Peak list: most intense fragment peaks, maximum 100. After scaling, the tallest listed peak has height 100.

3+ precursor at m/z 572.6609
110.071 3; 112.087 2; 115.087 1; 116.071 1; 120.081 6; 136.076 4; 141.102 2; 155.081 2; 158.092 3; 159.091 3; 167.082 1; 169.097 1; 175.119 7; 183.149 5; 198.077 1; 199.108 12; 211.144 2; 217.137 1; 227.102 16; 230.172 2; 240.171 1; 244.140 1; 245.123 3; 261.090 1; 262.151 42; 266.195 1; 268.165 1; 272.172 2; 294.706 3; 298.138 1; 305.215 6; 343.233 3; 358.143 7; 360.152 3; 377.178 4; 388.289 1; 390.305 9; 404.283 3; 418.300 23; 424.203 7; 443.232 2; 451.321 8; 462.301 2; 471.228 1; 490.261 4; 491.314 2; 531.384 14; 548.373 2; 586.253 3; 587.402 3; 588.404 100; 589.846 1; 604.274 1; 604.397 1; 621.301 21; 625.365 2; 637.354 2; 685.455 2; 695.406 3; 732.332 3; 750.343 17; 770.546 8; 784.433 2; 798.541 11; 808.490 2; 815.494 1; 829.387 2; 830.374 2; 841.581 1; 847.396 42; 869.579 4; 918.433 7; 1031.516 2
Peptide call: (tmtpro)-ILGPLAPEMIDSR - 99%
PTMs: a TMTpro tag on the N-terminus
Elemental formula: C70[13C]7H131N17[15N]2O22S
Calculated mass: 1714.9612 Da
Precursor mass error: -0.2 ppm
Matched intensity: 85%
Backbone bonds with an ion: 12 of 12
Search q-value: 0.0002
From protein: CDK5 regulatory subunit-associated protein 2 (CDK5RAP2, Q96SN8)
Residues: 1185-1197
Observed mass: 1714.961 Da
Order taken from the database: none
Fragment assignments: 112.087 -> imm R-NH3 | 141.102 -> int AP-CO | 155.081 -> int GP | 158.092 -> y(1)-NH3 | 169.097 -> int AP | 175.119 -> y(1) | 183.149 -> int PL-CO | 199.108 -> int PE-CO | 211.144 -> int PL | 227.102 -> int PE | 244.140 -> y(2)-H2O | 245.123 -> y(2)-NH3 | 261.090 -> int EM | 262.151 -> y(2) | 268.165 -> int LGP | 298.138 -> int APE | 305.215 -> cleaved tag | 358.143 -> int PEM | 360.152 -> y(3)-NH3 | 377.178 -> y(3) | 390.305 -> a(1) | 418.300 -> b(1) | 424.203 -> y(7)^2 | 471.228 -> int PEMI | 490.261 -> y(4) | 531.384 -> b(2) | 586.253 -> int PEMID | 588.404 -> b(3) | 604.274 -> y(5)-NH3 | 621.301 -> y(5) | 685.455 -> b(4) | 732.332 -> y(6)-H2O | 750.343 -> y(6) | 770.546 -> a(5) | 798.541 -> b(5) | 829.387 -> y(7)-H2O | 830.374 -> y(7)-NH3 | 841.581 -> a(6) | 847.396 -> y(7) | 869.579 -> b(6) | 918.433 -> y(8) | 1031.516 -> y(9)

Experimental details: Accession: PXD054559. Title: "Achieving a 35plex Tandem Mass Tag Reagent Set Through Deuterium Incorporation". Derived from Homo sapiens. Sample conditions: material: cells. enzyme=trypsin. Ions fragmented via HCD.